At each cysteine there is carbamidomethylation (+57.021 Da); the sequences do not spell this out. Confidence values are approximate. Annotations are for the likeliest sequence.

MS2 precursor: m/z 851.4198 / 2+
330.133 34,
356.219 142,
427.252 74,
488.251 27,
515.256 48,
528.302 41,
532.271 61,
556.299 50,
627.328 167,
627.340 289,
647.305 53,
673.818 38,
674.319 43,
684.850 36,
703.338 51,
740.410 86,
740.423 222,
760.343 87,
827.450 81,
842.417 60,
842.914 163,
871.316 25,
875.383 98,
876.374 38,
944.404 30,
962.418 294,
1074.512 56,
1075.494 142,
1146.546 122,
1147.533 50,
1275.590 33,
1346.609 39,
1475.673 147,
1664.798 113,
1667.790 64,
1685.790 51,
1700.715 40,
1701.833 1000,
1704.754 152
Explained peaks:
- prec, 1701.833
- y8, 962.418
- b6, 627.340
- b7, 740.423
- prec-NH3^2+, 842.914
- y13, 1475.673
- y9, 1075.494
- b3, 356.219
- y10, 1146.546
- y7, 875.383
- b8, 827.450
- b4, 427.252
- y4, 532.271
- prec-H2O^2+, 842.417
- y5, 647.305
- b5, 556.299
- y4-NH3, 515.256
- y12^2+ isotope, 674.319
- a5, 528.302
- y12, 1346.609
- y12^2+, 673.818
- int. EAE, 330.133
- y11, 1275.590
- y8-H2O, 944.404
Shortlist:
1) LIEAEALSNNDQQEK (prob. 0.99)
PTMs: none; Chemical formula: C70H116N20O29; Mass error: +2.0 ppm; Intensity explained: 76%; Bonds covered: 9 of 14; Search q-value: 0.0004; Precursor neutral mass: 1700.825 Da; Specificity: one end was not made by the enzyme; Residues whose order the peaks leave open: Q12-K15

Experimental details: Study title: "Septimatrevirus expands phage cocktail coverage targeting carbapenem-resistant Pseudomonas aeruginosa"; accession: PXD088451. Enzyme: trypsin. Measured on timsTOF HT.